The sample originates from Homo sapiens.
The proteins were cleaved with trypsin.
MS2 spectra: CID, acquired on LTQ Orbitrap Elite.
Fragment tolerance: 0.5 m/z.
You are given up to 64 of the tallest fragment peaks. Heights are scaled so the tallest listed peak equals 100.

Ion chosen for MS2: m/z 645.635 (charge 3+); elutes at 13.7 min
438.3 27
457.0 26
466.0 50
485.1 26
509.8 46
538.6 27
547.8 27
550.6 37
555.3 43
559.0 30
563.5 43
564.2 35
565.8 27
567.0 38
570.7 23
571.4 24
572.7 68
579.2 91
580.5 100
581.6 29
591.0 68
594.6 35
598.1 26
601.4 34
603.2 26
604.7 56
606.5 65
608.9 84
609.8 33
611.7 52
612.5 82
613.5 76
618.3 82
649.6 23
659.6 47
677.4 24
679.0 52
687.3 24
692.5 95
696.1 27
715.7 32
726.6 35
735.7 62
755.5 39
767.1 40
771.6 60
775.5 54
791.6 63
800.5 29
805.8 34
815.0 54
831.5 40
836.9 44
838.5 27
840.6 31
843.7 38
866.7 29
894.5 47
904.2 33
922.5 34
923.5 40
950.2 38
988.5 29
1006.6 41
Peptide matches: {"KC(+57.02)HTC(+57.02)QNGGTVILM(+15.99)DGK": 0.90}
Modifications: carbamidomethylation on C2, carbamidomethylation on C5 and oxidation on M14 | Molecular formula: C77H131N25O27S3 | Cleavages seen: 9 of 16 | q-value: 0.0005 | From protein: Complement component C9 (C9, P02748) | Organism: Homo sapiens | Order not fixed by the main ion series: C2-H3, T4-C5, Q6-N7, G8-T10, M14-D15, G16-K17
Labelled peaks: 466.0: y4; 579.2: y5; 692.5: y6; 791.6: y7; 1006.6: y10; 755.5: y14²⁺; 904.2: y16²⁺; 603.2: y16³⁺; 687.3: b5; 572.7: b10²⁺; 679.0: b12²⁺; 866.7: b15²⁺